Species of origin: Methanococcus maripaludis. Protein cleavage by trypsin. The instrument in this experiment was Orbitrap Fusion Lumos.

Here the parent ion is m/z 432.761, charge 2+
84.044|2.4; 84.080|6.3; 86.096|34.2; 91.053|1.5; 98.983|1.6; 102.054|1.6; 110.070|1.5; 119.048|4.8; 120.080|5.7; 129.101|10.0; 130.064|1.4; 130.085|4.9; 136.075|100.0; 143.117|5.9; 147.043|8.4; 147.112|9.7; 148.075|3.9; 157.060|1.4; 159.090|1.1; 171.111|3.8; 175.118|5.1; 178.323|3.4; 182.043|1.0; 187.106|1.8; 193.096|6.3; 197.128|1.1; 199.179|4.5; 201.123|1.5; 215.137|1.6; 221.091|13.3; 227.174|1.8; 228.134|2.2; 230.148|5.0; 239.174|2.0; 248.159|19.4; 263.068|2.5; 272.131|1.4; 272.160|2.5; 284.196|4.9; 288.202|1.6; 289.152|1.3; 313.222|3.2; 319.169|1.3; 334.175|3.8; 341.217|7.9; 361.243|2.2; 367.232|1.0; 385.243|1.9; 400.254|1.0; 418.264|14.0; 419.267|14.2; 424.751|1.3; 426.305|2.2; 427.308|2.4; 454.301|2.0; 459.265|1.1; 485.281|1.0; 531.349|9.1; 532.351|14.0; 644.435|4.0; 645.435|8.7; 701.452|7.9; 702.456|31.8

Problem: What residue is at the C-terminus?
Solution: Lysine (K)

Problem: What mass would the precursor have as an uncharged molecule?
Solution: The expression (m/z − 1.00728) × 2 evaluates to 863.507 Da.

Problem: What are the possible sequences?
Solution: YGLIGITK, probability 85% / YGLLGITK, probability 15%
The I/L forms fit the peaks equally well.

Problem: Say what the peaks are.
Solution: [(136.075, "immonium Y"), (86.096, "immonium L/I"), (248.159, "y2"), (418.264, "y4"), (221.091, "b2"), (129.101, "y1-H2O"), (147.112, "y1"), (531.349, "y5"), (341.217, "int GLIG"), (701.452, "y7"), (84.080, "immonium K-NH3"), (193.096, "a2"), (143.117, "int GL-CO"), (230.148, "y2-H2O"), (284.196, "int GLI"), (130.085, "y1-NH3"), (199.179, "int LI-CO"), (644.435, "y6"), (334.175, "b3"), (171.111, "int GL"), (272.160, "int GIT"), (361.243, "y3"), (385.243, "int IGIT"), (227.174, "int LI"), (215.137, "int IT"), (201.123, "y4-NH3(2+)"), (197.128, "int IT-H2O"), (400.254, "y4-H2O")]

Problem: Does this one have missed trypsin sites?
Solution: No, none.

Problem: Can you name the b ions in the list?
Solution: b2 and b3.

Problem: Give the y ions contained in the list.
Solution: y1, y2, y3, y4, y5, y6 and y7.

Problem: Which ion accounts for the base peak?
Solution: What appears at m/z 136.075 is immonium Y, namely the immonium ion of tyrosine.